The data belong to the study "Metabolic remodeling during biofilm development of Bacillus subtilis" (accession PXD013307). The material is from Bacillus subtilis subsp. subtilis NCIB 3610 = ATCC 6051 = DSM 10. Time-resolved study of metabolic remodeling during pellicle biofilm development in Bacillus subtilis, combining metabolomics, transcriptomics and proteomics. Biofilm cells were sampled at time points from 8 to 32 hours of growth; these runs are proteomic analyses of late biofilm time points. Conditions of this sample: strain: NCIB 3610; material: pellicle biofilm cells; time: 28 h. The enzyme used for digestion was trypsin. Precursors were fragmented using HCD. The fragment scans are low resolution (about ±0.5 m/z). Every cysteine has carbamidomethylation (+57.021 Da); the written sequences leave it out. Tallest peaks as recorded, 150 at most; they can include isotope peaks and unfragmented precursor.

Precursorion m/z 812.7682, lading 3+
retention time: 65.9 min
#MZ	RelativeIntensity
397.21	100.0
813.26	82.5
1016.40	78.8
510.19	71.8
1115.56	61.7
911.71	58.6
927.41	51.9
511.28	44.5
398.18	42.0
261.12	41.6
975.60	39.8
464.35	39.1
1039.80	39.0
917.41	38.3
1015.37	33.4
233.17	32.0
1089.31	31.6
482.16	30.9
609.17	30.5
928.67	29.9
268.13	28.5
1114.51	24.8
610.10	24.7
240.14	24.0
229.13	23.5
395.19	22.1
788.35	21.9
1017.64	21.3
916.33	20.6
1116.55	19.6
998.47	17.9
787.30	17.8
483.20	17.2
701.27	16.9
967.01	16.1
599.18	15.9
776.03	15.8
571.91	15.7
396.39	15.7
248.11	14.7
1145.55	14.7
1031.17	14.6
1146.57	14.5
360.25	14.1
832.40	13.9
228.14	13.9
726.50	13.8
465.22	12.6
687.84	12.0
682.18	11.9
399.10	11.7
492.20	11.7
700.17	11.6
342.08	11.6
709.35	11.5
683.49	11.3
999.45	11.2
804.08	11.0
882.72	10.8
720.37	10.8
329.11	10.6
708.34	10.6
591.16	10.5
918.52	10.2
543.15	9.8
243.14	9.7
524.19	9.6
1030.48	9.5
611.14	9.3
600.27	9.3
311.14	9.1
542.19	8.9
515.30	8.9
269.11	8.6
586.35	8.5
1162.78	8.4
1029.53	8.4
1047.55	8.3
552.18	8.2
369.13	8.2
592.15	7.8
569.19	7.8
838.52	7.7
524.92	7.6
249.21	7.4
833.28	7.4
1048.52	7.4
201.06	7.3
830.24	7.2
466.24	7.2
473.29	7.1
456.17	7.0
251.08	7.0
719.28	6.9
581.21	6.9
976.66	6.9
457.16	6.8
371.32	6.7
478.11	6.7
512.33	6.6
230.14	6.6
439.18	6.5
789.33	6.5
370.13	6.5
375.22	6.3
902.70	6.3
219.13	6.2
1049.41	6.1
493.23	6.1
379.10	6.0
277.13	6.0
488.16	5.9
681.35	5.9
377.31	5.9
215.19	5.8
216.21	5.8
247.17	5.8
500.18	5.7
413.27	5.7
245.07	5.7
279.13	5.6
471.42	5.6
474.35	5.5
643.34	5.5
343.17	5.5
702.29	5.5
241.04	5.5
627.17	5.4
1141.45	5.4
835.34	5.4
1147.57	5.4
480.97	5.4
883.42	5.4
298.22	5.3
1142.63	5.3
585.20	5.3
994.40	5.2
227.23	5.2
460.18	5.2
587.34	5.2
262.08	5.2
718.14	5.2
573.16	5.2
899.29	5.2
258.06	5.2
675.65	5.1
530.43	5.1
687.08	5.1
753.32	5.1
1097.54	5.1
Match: LSQYVGALNTIMFAPEDLNLVK 0.90
Modifications: none; Formula: C111H178N26O33S; Calculated monoisotopic mass: 2435.2770 Da; Intensity explained: 14%; Bond coverage: 13 of 21; Protein's organism: Bacillus subtilis
Fragment matches: 473.29: y4; 586.35: y5; 927.41: y8; 998.47: y9; 201.06: b2; 329.11: b3; 492.20: b4; 591.16: b5; 719.28: b7; 832.40: b8; 1047.55: b10; 804.08: b15²⁺; 1039.80: b19²⁺; 311.14: b3-H2O; 1029.53: b10-H2O; 464.35: y8²⁺ or a4; 701.27: y6 or b7-H2O; 1030.48: b10-NH3 or b19-H2O²⁺; 1145.55: y10 or b21²⁺; 833.28: b8 13C; 999.45: y9 13C